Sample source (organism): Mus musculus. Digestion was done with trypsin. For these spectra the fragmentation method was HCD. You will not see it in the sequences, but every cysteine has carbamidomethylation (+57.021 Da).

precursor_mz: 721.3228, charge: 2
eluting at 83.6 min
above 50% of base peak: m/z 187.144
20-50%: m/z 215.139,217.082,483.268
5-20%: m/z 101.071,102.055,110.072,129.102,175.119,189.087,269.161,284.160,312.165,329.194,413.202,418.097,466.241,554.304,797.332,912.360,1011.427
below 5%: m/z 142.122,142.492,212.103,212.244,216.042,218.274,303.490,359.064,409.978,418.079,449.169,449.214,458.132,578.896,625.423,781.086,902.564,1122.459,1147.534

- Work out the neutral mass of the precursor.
  Take the m/z, subtract 1.00728, multiply what remains by 2, and you get 1440.631 Da.

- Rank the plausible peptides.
  TLSEVDY(ph)APGPGR
Assignment confidence: 0.99

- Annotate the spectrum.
  175.119: y1 | 329.194: y3 | 483.268: y5 | 554.304: y6 | 797.332: y7 | 912.360: y8 | 1011.427: y9 | 215.139: b2 | 312.165: y3-17 | 466.241: y5-17 | 1122.459: y10-18 | 284.160: b3-18 | 413.202: b4-18 | 187.144: a2 | 189.087: internal-SE-28 | 212.103: internal-GPG | 217.082: internal-SE | 359.064: internal-DY(ph) | 458.132: internal-VDY(ph) | 102.055: immonium E | 216.042: immonium Y(ph)

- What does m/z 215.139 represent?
  It is b2 at m/z 215.139: the first 2 residues (TL), charge 1+.

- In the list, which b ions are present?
  b2.

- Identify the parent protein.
  Phosphatidylinositol 3,4,5-trisphosphate 5-phosphatase 2 (Inppl1, Q6P549), residues 1130 to 1142.